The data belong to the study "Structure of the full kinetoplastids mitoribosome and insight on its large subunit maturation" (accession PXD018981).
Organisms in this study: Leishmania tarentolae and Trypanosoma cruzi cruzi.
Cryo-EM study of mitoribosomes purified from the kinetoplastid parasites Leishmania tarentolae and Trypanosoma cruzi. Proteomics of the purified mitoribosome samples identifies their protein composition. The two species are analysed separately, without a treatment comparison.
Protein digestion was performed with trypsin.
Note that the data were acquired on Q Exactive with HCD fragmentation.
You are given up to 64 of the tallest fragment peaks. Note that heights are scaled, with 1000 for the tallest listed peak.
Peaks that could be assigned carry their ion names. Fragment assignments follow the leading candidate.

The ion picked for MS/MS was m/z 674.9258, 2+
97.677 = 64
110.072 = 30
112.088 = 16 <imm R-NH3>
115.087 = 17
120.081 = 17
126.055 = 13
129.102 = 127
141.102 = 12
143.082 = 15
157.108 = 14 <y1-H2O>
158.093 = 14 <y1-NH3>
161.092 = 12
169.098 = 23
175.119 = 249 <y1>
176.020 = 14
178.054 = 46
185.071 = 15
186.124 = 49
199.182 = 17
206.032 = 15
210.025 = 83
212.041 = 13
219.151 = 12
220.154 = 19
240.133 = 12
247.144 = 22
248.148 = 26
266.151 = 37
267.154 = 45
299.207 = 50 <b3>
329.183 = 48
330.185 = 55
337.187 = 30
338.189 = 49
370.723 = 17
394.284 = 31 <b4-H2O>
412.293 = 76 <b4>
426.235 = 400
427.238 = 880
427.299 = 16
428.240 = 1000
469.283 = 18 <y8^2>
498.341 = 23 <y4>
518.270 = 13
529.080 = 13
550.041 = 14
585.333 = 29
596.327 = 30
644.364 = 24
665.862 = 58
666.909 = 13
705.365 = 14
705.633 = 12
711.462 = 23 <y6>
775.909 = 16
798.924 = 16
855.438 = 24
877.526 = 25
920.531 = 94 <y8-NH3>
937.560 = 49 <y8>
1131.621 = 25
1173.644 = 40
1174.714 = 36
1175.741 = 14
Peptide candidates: {"IGKLPEGRPLLR": "90%"}
Calculated mass: 1347.8351 Da
Intensity explained: 15%
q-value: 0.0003
Protein match: TRUD domain-containing protein (LtaPh_1112700, A0A640KAZ6)
Protein positions: 145-156
Order taken from the database: I1-K3, P5-E6, G7-R8, P9-L11